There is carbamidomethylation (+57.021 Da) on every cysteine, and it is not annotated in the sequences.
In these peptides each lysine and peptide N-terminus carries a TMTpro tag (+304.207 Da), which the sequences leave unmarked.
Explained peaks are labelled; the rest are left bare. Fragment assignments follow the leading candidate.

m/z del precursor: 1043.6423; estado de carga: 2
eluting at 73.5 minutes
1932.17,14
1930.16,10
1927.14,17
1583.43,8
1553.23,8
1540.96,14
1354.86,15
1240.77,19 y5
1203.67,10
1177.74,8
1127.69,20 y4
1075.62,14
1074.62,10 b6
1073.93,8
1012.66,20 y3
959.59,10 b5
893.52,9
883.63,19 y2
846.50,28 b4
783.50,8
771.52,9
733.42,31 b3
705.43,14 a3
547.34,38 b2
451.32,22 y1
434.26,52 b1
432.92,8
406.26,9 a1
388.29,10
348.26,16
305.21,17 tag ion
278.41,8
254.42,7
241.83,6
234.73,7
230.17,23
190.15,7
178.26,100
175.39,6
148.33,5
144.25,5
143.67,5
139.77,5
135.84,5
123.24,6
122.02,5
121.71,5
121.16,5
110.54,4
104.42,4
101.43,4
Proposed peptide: ELWIIDEKK
P(correct): 0.99
Alternative assignments: n/a
Elemental formula: C79[13C]21H163N15[15N]6O25 | Error: +2.1 ppm | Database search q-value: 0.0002 | From protein: Electron transfer flavoprotein-ubiquinone oxidoreductase, mitochondrial (Etfdh, Q921G7) | Residues: 276-284 | Organism: Mus musculus | Order taken from the database: none

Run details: The sample derives from Mus musculus. Sample details: material: heart. enzyme=trypsin. How were the spectra acquired? On Orbitrap Fusion Lumos, using HCD.